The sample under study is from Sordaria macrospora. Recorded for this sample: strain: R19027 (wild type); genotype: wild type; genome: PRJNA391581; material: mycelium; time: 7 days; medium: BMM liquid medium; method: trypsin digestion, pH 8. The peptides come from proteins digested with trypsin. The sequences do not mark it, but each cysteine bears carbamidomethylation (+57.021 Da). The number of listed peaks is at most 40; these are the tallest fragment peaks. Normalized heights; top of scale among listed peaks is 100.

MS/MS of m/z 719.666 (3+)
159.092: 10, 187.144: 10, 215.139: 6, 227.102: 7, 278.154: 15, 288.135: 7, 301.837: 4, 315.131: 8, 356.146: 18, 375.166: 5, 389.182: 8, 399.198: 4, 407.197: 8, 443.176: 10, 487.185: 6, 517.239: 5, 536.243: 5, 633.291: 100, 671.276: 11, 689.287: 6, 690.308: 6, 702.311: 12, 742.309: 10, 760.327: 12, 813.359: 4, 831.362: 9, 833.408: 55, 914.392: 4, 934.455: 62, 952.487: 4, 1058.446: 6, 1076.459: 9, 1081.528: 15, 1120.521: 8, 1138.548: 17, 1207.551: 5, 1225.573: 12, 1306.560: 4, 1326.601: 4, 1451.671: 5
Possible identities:
- AAGDSTWAATSGFTLSPEEMK: 99%
Chemical formula: C93H141N23O34S | Calculated monoisotopic mass: 2155.9732 Da | Matched intensity: 95% | Backbone bonds with an ion: 13 of 20 | Neutral mass: 2155.976 Da
Fragment assignments:
ion	m/z
immonium W	159.092
int TL-CO	187.144
int TL	215.139
int PE	227.102
y(2)	278.154
int TW	288.135
b(4)	315.131
int PEE	356.146
int STW	375.166
y(3)-H2O	389.182
y(3)	407.197
int SPEE	443.176
int PEEM	487.185
y(4)	536.243
y(5)	633.291
b(7)-H2O	671.276
b(7)	689.287
y(6)-H2O	702.311
b(8)-H2O	742.309
b(8)	760.327
b(9)-H2O	813.359
b(9)	831.362
y(7)	833.408
b(10)-H2O	914.392
y(8)	934.455
b(12)-H2O	1058.446
b(12)	1076.459
y(9)	1081.528
y(10)-H2O	1120.521
y(10)	1138.548
y(11)-H2O	1207.551
y(11)	1225.573
b(14)-H2O	1306.560
y(14)-NH3	1451.671